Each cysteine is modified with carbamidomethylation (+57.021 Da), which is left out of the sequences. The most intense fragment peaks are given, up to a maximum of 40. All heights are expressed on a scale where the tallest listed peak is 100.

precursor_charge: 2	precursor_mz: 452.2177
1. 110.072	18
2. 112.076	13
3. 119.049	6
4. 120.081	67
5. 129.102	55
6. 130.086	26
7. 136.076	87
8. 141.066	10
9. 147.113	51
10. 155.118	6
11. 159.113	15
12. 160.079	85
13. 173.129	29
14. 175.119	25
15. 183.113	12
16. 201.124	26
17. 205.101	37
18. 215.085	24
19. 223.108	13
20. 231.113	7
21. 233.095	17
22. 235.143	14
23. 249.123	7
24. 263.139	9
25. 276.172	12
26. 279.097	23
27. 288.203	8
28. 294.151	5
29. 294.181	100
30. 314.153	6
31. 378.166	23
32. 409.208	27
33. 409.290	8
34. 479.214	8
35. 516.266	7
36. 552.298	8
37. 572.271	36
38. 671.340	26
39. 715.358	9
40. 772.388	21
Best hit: MTVYDFK (99%)
Modified residues: none | Chemical formula: C42H62N8O12S | Monoisotopic mass: 902.4208 Da | Precursor mass error: +0.1 ppm | Backbone bonds with an ion: 6 of 6 | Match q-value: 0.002 | Protein match: Nucleolar protein 11 (LOC118272354, A0A9R0EMV1) | Residues: 228-234 | Species: Spodoptera frugiperda
Fragment annotation: y_2 294.181 | Imm-Y 136.076 | Imm-F 120.081 | y_1-H2O 129.102 | y_1 147.113 | a_2 205.101 | y_4 572.271 | int. TV-CO 173.129 | y_3 409.208 | int. TV 201.124 | y_1-NH3 130.086 | y_5 671.340 | b_2-H2O 215.085 | int. VYD 378.166 | int. YD 279.097 | y_6 772.388 | b_2 233.095 | int. VY-CO 235.143 | int. TV-H2O 183.113 | y_2-H2O 276.172 | int. VY 263.139 | int. TVYD 479.214 | b_3-H2O 314.153

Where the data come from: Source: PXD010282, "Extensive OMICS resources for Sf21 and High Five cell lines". The study covers Spodoptera frugiperda and Trichoplusia ni. Recorded for this sample: strain: Sf21; material: cells; extract: tryptic peptides, high pH reversed-phase prefractionated; method: MaxQuant Andromeda peak list, HCD FTMS. The peptides come from proteins digested with trypsin. The software merged each recognised isotope cluster into one peak at charge 1.